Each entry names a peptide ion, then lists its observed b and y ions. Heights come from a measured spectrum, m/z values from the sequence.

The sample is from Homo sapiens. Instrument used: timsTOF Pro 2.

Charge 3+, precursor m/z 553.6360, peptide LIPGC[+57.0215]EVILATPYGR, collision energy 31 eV
297.156 (100) y5^2+
492.257 (96) y4
593.304 (28) y5
664.341 (67) y6
670.323 (39) b6
716.866 (46) y13^2+
769.391 (48) b7
777.425 (45) y7
882.475 (40) b8
890.509 (71) y8
1118.620 (45) y10

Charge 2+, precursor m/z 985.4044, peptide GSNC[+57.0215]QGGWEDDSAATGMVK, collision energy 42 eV
377.222 (84) y3
419.134 (91) b4
434.243 (82) y4
535.291 (84) y5
547.193 (99) b5
604.214 (45) b6
606.328 (83) y6
661.236 (57) b7
677.365 (86) y7
764.397 (100) y8
847.315 (68) b8
879.424 (30) y9
976.358 (67) b9
994.451 (50) y10
1091.385 (53) b10
1123.494 (55) y11
1309.573 (20) y12
1366.594 (46) y13
1423.616 (65) y14
1435.518 (59) b14

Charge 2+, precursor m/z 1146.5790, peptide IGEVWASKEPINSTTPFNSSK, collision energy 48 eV
321.177 (100) y3
656.340 (84) b6
679.341 (58) y6
743.372 (70) b7
780.389 (62) y7
871.467 (93) b8
1000.510 (66) b9
1292.648 (48) y12

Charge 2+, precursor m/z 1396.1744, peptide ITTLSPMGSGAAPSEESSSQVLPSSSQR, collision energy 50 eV
613.356 (34) b6
661.326 (88) y6
744.396 (100) b7
774.410 (68) y7
1016.508 (44) b11
1087.545 (42) b12
1400.673 (31) b15

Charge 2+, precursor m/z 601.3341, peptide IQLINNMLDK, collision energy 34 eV
242.150 (57) b2
620.307 (20) y5
734.350 (51) y6
827.444 (24) b7
847.434 (100) y7
960.518 (41) y8

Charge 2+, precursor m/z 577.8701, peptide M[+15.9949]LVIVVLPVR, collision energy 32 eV
360.195 (100) b3
371.240 (84) y3
572.348 (58) b5
583.393 (87) y5
682.461 (64) y6
784.500 (87) b7
795.545 (80) y7
894.614 (24) y8

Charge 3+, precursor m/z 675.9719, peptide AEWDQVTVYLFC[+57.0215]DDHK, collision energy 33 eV
399.199 (21) y3
514.226 (26) y4
630.252 (58) b5
649.298 (69) y10^2+
674.256 (49) y5
698.832 (100) y11^2+
762.861 (53) y12^2+
820.375 (44) y13^2+
821.325 (37) y6
913.414 (46) y14^2+
934.409 (28) y7
1097.472 (15) y8
1297.588 (20) y10

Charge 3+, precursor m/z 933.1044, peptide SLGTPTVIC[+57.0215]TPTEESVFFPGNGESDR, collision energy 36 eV
377.178 (26) y3
416.183 (100) y8^2+
489.717 (71) y9^2+
557.293 (30) b6
656.361 (34) b7
734.306 (24) y7
769.445 (32) b8
831.359 (90) y8
929.476 (32) b9
978.428 (44) y9
1014.934 (35) y18^2+
1125.496 (28) y10

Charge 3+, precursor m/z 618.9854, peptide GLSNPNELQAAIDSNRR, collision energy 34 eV
258.145 (16) b3
372.188 (20) b4
416.225 (25) y7^2+
451.744 (19) y8^2+
469.241 (22) b5
515.773 (35) y9^2+
532.295 (18) y4
572.315 (34) y10^2+
583.283 (20) b6
636.836 (31) y11^2+
647.322 (19) y5
693.858 (50) y12^2+
712.326 (21) b7
742.384 (100) y13^2+
760.406 (15) y6
799.406 (34) y14^2+
831.443 (14) y7
842.922 (46) y15^2+
902.480 (14) y8
953.469 (17) b9
1030.539 (8) y9
1143.623 (13) y10

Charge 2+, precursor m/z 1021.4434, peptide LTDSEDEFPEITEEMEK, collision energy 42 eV
276.155 (39) y2
536.238 (56) y4
546.241 (75) b5
661.268 (100) b6
665.281 (65) y5
766.329 (98) y6
790.310 (31) b7
937.379 (56) b8
1105.508 (28) y9
1163.474 (53) b10
1252.577 (69) y10

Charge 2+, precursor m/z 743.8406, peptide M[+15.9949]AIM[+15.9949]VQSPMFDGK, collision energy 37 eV
319.161 (71) y3
332.164 (56) b3
466.230 (62) y4
479.199 (56) b4
597.270 (66) y5
694.323 (54) y6
706.326 (75) b6
781.355 (100) y7
890.411 (37) b8
909.413 (36) y8
1008.482 (52) y9
1155.517 (46) y10